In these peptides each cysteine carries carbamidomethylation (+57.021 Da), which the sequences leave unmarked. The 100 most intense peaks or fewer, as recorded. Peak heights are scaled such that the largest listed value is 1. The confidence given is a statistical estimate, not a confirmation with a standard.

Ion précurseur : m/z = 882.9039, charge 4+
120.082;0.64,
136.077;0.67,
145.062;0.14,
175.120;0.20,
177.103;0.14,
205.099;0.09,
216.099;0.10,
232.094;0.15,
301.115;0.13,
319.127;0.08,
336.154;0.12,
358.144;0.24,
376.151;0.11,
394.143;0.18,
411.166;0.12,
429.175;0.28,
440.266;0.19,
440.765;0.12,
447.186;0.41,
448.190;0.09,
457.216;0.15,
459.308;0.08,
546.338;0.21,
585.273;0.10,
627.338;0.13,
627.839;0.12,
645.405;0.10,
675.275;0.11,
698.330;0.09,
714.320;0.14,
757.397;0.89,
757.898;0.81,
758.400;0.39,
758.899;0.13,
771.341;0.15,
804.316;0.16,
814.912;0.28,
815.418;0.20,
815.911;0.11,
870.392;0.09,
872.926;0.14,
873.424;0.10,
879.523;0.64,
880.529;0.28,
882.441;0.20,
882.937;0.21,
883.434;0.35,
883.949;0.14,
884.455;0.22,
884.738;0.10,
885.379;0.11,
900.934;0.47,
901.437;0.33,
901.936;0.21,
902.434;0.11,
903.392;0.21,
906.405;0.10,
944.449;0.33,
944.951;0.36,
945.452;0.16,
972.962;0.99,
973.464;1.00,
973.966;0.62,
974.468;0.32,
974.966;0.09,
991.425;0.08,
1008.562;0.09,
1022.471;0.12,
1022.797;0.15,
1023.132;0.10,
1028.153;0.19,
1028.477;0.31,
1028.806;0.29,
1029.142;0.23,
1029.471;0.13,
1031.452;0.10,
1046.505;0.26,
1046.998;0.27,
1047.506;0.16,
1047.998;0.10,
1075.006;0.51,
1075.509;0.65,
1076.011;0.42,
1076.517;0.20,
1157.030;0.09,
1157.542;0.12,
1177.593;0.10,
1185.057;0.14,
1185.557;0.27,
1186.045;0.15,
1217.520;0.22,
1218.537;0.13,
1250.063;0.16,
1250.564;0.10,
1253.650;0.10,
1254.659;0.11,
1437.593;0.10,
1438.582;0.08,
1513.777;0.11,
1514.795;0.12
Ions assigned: y1 +R 175.120, y4 +GVK 459.308, y5 +S 546.338, y6 +V 645.405, y8 +PH 879.523, y8^2 440.266, y9 +E 1008.562, y12 +SSA 1253.650, y12^2 627.338, y14 +PY 1513.777, y14^2 757.397, y15^2 +D 814.912, y17^2 +GD 900.934, y18^2 +S 944.449, y19^2 +G 972.962, y20^2 +F 1046.505, y21^2 +G 1075.006, y23^2 +GY 1185.057, y29^3 1028.153, b2 +SG 145.062, b3 +S 232.094, b4 +S 319.127, b5 +Q 447.186, b7 +PM 675.275, b8 +E 804.316, b9 +V 903.392, b10 +Q 1031.452, b12 +EG 1217.520, b14 +YG 1437.593, b4-H2O 301.115, b5-H2O 429.175, b9-H2O 885.379, internal GF-CO 177.103, internal GF 205.099, internal SQ 216.099, internal PME 358.144, internal DPY 376.151, internal PMEV 457.216, internal PMEVQ 585.273, internal PMEVQE 714.320, imm. F 120.082, imm. Y 136.077, y8^2 M+1 440.765, b5 M+1 448.190, y12^2 M+1 627.839, y14^2 M+1 757.898, y14^2 M+2 758.400, y14^2 M+3 758.899, y15^2 M+1 815.418, y8 M+1 880.529, y17^2 M+1 901.437, y17^2 M+2 901.936, y17^2 M+3 902.434, y18^2 M+1 944.951, y18^2 M+2 945.452, y19^2 M+1 973.464, y19^2 M+2 973.966, y19^2 M+3 974.468, y20^2 M+1 1046.998, y20^2 M+2 1047.506, y21^2 M+1 1075.509, y21^2 M+2 1076.011, y21^2 M+3 1076.517, y23^2 M+1 1185.557, y12 M+1 1254.659
Possible peptides:
1) SGSSQPMEVQEGYGFGSGDDPYSSAEPHVSGVKR (prob. 99%)
Elemental formula: C149H222N42O56S
Error: +9.3 ppm
Intensity explained: 78%
Backbone bonds with an ion: 24 of 33
Protein: Transcription intermediary factor 1-beta (TRIM28, Q13263)
Location: 437-470
Taxon: Homo sapiens
Precursor neutral mass: 3527.586 Da
Stretches of unproven order: S1-G2, P6-M7, G18-D19, P21-Y22, S23-A25, P27-H28, G31-K33

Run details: Sampled organism(s): Homo sapiens. Conditions of this sample: extract: whole proteome; method: triplex SILAC (light/medium/heavy), basic reversed-phase fractionation, Q Exactive; silac mix: light DMSO, medium lenalidomide 1 uM, heavy lenalidomide 10 uM; fraction: 20. The spectra were recorded with HCD fragmentation.